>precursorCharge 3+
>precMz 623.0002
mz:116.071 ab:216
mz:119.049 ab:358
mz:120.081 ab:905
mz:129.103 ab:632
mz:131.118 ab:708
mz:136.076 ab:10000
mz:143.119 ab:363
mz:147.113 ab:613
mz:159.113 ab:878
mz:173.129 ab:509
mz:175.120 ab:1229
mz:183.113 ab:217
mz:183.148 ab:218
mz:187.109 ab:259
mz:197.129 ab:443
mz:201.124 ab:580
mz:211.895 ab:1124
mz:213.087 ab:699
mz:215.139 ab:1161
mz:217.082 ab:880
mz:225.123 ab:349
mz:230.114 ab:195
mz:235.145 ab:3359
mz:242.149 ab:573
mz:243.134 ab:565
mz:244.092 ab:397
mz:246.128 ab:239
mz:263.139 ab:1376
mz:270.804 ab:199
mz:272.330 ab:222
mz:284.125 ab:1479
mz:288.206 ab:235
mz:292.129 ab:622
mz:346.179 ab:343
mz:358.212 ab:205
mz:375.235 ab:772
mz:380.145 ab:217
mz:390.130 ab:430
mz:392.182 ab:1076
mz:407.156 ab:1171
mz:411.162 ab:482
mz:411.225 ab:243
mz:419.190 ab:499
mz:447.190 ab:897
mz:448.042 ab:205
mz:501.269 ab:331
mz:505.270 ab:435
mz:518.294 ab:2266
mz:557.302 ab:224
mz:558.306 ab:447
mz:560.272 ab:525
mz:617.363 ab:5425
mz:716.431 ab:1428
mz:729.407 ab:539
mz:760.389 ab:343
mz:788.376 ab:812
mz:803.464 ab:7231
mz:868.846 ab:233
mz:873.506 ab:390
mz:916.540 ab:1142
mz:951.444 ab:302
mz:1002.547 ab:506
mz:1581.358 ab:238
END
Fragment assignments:
  175.120 y1 +R
  288.206 y2 +L
  375.235 y3 +S
  518.294 y4 +E[Methyl]
  617.363 y5 +V
  716.431 y6 +V
  803.464 y7 +S
  916.540 y8 +I
  263.139 b2 +YV
  392.182 b3 +E
  505.270 b4 +L
  788.376 b7 +PDA
  951.444 b8 +Y
  358.212 y3-NH3
  501.269 y4-NH3
  729.407 y13-H2O(2+)
  235.145 a2
  760.389 a7
  159.113 internal SV-CO
  173.129 internal IS-CO
  183.113 internal IS-H2O
  187.109 internal SV
  201.124 internal IS
  213.087 internal PD
  215.139 internal EL-CO
  225.123 internal EL-H2O
  243.134 internal EL
  284.125 internal PDA
  447.190 internal PDAY
  560.272 internal PDAYI
  136.076 Y immonium
Candidate: YVELPDAYISVVE[Methyl]SLR (prob. 90%)
Chemical formula: C86H135N19O27 | Precursor error: +0.7 ppm | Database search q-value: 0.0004 | Protein match: CTP synthase (pyrG, P13242) | Location: 299-314 | Species: Bacillus subtilis | Neutral mass: 1865.979 Da | Order not shown by the fragments: Y1-V2, P5-A7

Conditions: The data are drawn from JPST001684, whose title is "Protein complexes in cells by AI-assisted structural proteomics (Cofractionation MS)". The biological source of the sample is Bacillus subtilis subsp. subtilis str. 168. Recorded for this sample: strain: 168. Enzyme: trypsin. Acquisition instrument: Q Exactive.